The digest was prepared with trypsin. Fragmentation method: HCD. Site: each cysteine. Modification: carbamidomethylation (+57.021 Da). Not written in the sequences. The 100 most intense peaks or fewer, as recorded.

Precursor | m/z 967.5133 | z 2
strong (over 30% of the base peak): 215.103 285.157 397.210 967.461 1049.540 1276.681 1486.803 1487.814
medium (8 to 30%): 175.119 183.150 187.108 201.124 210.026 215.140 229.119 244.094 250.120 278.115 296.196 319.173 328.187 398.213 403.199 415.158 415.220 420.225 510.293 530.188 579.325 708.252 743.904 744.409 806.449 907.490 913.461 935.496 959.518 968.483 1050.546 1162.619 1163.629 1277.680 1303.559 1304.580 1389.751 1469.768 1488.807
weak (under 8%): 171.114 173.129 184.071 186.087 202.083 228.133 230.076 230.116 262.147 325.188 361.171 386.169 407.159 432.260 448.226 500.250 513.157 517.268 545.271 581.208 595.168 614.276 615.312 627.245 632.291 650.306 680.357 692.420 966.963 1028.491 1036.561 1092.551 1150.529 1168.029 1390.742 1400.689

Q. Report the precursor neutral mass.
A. 1933.012 Da, where the mass equals 2 times (m/z − 1.00728).

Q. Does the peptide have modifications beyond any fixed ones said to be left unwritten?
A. Modifications to report: none.

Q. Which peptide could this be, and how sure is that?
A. IGNYPINLNENIFIGSR (secure)

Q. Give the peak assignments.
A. 175.119 [y1 +R], 262.147 [y2 +S], 319.173 [y3 +G], 432.260 [y4 +I], 579.325 [y5 +F], 692.420 [y6 +I], 806.449 [y7 +N], 935.496 [y8 +E], 1049.540 [y9 +N], 1162.619 [y10 +L], 1276.681 [y11 +N], 1389.751 [y12 +I], 1486.803 [y13 +P], 743.904 [y13 2+], 171.114 [b2 +IG], 285.157 [b3 +N], 448.226 [b4 +Y], 545.271 [b5 +P], 1469.768 [y13-NH3], 420.225 [a4], 228.133 [internal IN], 244.094 [internal NE], 250.120 [internal NY-CO], 278.115 [internal NY], 325.188 [internal PIN], 744.409 [y13 2+ isotope], 1050.546 [y9 isotope], 1163.629 [y10 isotope], 1277.680 [y11 isotope], 1487.814 [y13 isotope], 1488.807 [y13 2nd isotope]

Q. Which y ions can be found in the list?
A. y1, y2, y3, y4, y5, y6, y7, y8, y9, y10, y11, y12 and y13.